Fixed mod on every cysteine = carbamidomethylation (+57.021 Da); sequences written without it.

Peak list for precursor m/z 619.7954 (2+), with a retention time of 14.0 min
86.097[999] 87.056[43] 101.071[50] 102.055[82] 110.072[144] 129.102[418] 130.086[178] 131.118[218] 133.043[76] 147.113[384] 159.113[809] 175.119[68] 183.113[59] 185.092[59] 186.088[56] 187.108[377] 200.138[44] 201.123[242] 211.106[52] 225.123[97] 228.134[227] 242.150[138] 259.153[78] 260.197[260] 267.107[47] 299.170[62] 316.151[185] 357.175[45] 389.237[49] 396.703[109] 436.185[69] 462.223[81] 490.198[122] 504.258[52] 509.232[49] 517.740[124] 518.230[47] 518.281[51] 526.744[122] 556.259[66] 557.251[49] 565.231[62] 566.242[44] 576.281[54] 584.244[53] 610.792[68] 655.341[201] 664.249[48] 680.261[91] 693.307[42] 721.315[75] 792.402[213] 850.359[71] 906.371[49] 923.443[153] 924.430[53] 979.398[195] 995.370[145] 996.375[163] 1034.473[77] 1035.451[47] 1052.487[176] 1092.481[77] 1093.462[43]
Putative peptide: SVEMHHEELK
Chance of being right: 99%
Also possible: none found
Formula: C52H83N15O18S; Calculated monoisotopic mass: 1237.5761 Da; Error: +0.1 ppm; Backbone bonds with an ion: 9 of 9; Order not shown by the fragments: none
Fragment ions: {"imm(L/I)": 86.097, "imm(E)": 102.055, "imm(H)": 110.072, "y1-H2O": 129.102, "y1-NH3": 130.086, "y1": 147.113, "a2": 159.113, "b2": 187.108, "y2": 260.197, "internal HE": 267.107, "b3": 316.151, "y3": 389.237, "y6^2+": 396.703, "y7^2+": 462.223, "b8^2+": 490.198, "internal HEEL": 509.232, "y8-H2O^2+": 517.740, "y8-NH3^2+": 518.230, "y4": 518.281, "y8^2+": 526.744, "a5": 556.259, "b5-H2O": 566.242, "y9^2+": 576.281, "b5": 584.244, "precursor-H2O^2+": 610.792, "y5": 655.341, "b6": 721.315, "y6": 792.402, "b7": 850.359, "y7": 923.443, "b8": 979.398, "y8-H2O": 1034.473, "y8-NH3": 1035.451, "y8": 1052.487, "b9": 1092.481}

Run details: organism=Giardia lamblia ATCC 50803. Proteolysis: trypsin. Tandem mass spectra were obtained on Q Exactive Plus by means of HCD fragmentation.